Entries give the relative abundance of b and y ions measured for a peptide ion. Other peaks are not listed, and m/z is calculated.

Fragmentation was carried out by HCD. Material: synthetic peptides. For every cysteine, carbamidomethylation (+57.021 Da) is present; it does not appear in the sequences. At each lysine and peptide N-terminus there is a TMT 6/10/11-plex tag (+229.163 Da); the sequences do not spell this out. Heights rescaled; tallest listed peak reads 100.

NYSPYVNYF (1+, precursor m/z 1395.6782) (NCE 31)
344.213   44 <b1>
507.276   55 <b2>
594.308   100 <b3>
691.361   6 <b4>
802.377   8 <y6>
854.425   74 <b5>
953.493   42 <b6>
1067.536   42 <b7>
1230.599   9 <b8>

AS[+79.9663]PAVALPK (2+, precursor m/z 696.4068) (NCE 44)
301.207   28 <b1>
376.276   22 <y1>
468.206   3 <b2>
473.328   100 <y2>
586.413   8 <y3>
636.296   2 <b4>
657.450   8 <y4>
735.364   1 <b5>
756.518   2 <y5>
806.401   1 <b6>
924.608   2 <y7>

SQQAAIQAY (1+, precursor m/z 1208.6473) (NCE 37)
182.081   2 <y1>
317.202   17 <b1>
445.261   32 <b2>
573.319   72 <b3>
644.357   99 <b4>
715.394   100 <b5>
828.478   26 <b6>
956.536   16 <b7>
1027.573   2 <b8>